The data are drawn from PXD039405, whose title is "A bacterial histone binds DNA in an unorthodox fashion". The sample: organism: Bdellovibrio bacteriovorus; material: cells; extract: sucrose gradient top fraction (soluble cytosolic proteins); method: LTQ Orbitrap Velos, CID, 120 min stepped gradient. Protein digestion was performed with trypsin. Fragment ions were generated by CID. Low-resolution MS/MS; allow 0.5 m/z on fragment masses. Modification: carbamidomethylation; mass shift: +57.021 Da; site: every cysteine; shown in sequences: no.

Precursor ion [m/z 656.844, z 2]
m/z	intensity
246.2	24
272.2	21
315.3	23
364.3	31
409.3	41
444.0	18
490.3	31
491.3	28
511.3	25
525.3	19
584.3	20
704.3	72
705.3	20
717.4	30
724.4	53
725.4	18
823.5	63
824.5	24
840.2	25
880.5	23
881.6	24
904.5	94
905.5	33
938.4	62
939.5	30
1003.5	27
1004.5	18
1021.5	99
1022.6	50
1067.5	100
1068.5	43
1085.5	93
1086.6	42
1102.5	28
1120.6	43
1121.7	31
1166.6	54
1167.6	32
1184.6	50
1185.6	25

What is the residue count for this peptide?
Number of residues: 11.

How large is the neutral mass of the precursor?
The neutral mass is 1311.673 Da, from (m/z − 1.00728) × 2.

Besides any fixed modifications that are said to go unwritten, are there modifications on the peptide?
The answer is yes: oxidation on M3.

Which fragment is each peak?
246.2 is y2 | 409.3 is y3 | 724.4 is y6 | 823.5 is y7 | 938.4 is y8 | 1085.5 is y9 | 1184.6 is y10 | 490.3 is b4 | 704.3 is b6 | 904.5 is b8 | 1067.5 is b9 | 1166.6 is b10 | 705.3 is b6 M+1 | 725.4 is y6 M+1 | 824.5 is y7 M+1 | 905.5 is b8 M+1 | 939.5 is y8 M+1 | 1068.5 is b9 M+1 | 1086.6 is y9 M+1 | 1167.6 is b10 M+1 | 1185.6 is y10 M+1

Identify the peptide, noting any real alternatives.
{"KVM[Oxidation]DVDSLYVK": 0.99}

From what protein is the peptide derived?
Large ribosomal subunit protein uL22 (rplV, Q6MJ19, Bdellovibrio bacteriovorus), residues 62 to 72.